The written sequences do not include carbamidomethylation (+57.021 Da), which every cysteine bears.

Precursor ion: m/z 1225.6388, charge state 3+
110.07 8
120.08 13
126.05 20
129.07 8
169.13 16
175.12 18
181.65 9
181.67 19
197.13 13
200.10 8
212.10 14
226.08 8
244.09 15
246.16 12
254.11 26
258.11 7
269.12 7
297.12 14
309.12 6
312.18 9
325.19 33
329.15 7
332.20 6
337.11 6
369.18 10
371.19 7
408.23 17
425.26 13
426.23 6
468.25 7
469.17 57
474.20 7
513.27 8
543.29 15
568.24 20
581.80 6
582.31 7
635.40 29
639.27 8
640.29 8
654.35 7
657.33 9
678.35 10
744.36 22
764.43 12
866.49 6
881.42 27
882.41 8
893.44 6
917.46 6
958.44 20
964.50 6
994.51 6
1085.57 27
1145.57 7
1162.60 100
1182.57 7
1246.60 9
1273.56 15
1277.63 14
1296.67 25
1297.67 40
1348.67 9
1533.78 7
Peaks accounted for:
  175.12 y(1)
  246.16 y(2)
  543.29 y(5)
  657.33 y(6)
  744.36 y(7)
  881.42 y(8)
  994.51 y(9)
  1162.60 y(11)
  581.80 y(11)^2+
  1277.63 y(12)
  1348.67 y(13)
  369.18 b(3)
  468.25 b(4)
  1145.57 y(11)-NH3
  254.11 b(2)-H2O
  1296.67 b(24)-H2O^2+
  325.19 internal QPV
  371.19 internal ALAD
  426.23 internal PVQT
  654.35 internal PVQTID
  110.07 immonium H
  582.31 y(11)^2+ isotope
Possible sequences:
- (+42.01)-TQPVQTIDVLLAEHAELELALADPALHSNPAEAR (prob. 0.90)
Calculated mass: 3673.8952 Da
Error: -0.2 ppm
Cleavages seen: 12 of 33
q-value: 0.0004
Precursor neutral mass: 3673.895 Da
Stretches of unproven order: T1-P3, Q5-L21, P24-A25, P30-E32

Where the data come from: The sample originates from Mycobacterium tuberculosis H37Rv. The proteins were cleaved with trypsin. MS instrument: Orbitrap Eclipse.